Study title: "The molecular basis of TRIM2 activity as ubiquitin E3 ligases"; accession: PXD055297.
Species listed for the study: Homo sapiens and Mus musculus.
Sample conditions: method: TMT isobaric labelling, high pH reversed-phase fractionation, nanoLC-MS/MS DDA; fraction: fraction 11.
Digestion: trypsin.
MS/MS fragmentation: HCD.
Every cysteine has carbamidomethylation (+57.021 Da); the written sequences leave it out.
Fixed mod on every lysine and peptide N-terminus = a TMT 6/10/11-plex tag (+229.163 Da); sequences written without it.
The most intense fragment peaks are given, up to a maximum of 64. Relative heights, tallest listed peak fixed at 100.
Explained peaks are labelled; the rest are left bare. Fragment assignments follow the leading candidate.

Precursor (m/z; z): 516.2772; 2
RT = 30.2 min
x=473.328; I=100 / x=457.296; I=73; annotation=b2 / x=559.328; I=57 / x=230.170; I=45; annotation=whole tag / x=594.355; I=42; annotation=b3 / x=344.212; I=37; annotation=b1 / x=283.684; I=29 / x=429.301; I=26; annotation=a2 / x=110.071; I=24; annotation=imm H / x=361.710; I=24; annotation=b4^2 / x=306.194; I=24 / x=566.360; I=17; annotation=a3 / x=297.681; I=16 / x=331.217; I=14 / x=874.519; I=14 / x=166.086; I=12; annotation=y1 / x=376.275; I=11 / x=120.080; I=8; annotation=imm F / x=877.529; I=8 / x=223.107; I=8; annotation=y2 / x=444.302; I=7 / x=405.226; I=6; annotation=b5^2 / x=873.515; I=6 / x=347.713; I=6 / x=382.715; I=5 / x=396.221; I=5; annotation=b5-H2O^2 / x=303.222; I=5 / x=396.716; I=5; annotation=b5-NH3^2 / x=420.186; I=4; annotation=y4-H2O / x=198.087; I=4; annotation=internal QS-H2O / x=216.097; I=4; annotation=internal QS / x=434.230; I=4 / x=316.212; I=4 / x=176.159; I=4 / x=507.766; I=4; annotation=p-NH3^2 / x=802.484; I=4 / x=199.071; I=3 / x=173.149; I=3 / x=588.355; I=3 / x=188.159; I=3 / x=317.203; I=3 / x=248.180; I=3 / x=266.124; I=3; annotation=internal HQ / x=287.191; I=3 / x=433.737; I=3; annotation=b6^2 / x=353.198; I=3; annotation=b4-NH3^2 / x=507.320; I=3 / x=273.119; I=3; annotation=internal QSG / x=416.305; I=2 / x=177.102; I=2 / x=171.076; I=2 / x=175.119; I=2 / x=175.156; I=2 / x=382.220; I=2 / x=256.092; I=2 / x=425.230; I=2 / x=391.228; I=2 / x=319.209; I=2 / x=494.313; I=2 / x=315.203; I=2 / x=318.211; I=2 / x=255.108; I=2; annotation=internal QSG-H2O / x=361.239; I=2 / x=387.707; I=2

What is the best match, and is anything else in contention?
NLHQSGF, probable

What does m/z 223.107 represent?
For m/z 223.107, the assignment is y2: the last 2 residues (GF), charge 1+.

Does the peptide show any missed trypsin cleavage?
None were missed.

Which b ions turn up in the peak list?
b1, b2, b3, b4, b5 and b6.